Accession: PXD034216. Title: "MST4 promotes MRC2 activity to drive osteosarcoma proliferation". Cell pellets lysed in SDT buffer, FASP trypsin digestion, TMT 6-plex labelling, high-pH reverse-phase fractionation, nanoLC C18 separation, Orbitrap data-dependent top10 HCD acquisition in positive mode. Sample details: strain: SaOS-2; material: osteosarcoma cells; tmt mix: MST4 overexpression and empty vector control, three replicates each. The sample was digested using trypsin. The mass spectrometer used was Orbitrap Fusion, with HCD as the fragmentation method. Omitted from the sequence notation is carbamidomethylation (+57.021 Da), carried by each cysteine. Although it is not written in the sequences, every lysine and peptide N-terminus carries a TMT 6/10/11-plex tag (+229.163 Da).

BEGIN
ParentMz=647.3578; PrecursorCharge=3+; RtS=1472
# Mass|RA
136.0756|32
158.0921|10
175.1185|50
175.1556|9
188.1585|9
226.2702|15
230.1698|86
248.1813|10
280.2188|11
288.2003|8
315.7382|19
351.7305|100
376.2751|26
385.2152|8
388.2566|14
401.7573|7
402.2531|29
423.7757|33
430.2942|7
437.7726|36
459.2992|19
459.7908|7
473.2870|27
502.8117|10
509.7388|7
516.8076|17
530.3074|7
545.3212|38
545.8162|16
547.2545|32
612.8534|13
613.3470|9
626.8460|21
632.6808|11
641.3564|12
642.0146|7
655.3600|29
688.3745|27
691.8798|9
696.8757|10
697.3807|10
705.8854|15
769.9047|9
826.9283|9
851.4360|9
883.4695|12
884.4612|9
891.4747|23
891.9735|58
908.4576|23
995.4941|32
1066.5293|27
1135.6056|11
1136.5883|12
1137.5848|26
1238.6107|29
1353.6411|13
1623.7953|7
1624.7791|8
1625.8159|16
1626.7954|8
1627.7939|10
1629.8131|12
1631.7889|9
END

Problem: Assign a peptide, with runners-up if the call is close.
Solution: KDTAASGYGTQNIR - confident

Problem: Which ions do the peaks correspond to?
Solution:
| m/z | ion |
|---|---|
| 175.1185 | y1 |
| 288.2003 | y2 |
| 402.2531 | y3 |
| 530.3074 | y4 |
| 688.3745 | y6 |
| 851.4360 | y7 |
| 908.4576 | y8 |
| 995.4941 | y9 |
| 1066.5293 | y10 |
| 1238.6107 | y12 |
| 1353.6411 | y13 |
| 351.7305 | b2++ |
| 437.7726 | b4++ |
| 473.2870 | b5++ |
| 516.8076 | b6++ |
| 545.3212 | b7++ |
| 626.8460 | b8++ |
| 655.3600 | b9++ |
| 705.8854 | b10++ |
| 769.9047 | b11++ |
| 826.9283 | b12++ |
| 883.4695 | b13++ |
| 158.0921 | y1-NH3 |
| 385.2152 | y3-NH3 |
| 613.3470 | y5-H2O |
| 696.8757 | b10-H2O++ |
| 697.3807 | b10-NH3++ |
| 641.3564 | parent-H2O+++ |
| 136.0756 | Imm-Y |
| 230.1698 | tag ion |

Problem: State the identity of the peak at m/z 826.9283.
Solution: The peak at m/z 826.9283 comes from b12++, that is, the first 12 residues (KDTAASGYGTQN), charge 2+.

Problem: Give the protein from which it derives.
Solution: Nitric oxide synthase-interacting protein (NOSIP, Q9Y314), residues 21 to 34.

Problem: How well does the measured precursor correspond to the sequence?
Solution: -0.7 ppm, based on a calculated m/z of 647.3582.